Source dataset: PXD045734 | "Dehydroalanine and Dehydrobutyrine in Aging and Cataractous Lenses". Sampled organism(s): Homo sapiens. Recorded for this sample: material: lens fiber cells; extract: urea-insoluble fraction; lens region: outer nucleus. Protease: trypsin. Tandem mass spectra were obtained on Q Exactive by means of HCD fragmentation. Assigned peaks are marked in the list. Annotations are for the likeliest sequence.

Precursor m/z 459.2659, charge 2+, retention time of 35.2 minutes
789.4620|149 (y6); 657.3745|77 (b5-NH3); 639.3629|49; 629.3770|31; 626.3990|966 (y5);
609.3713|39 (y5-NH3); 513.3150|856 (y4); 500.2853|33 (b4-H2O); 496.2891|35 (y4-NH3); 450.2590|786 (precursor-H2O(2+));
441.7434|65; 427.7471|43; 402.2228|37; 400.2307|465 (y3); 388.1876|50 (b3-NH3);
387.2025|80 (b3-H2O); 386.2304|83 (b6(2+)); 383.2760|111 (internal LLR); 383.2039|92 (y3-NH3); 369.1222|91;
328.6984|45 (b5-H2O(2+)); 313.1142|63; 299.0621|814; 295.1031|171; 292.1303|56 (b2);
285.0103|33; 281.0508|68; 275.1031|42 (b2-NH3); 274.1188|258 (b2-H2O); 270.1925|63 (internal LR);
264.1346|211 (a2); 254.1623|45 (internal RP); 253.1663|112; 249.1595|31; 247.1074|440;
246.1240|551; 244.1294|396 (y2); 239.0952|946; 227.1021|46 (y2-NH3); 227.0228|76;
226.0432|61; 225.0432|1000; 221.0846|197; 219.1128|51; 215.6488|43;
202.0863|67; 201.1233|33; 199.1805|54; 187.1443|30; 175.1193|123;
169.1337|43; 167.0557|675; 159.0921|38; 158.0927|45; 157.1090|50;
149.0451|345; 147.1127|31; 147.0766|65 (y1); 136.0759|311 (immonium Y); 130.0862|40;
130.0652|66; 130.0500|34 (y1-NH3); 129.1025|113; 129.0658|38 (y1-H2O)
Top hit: QYLLRPQ, probability 99%
Precursor error: +4.6 ppm
Cleavages seen: 6 of 6
Taxon: Homo sapiens
Neutral mass: 916.517 Da
Cleavage: one end was not made by the enzyme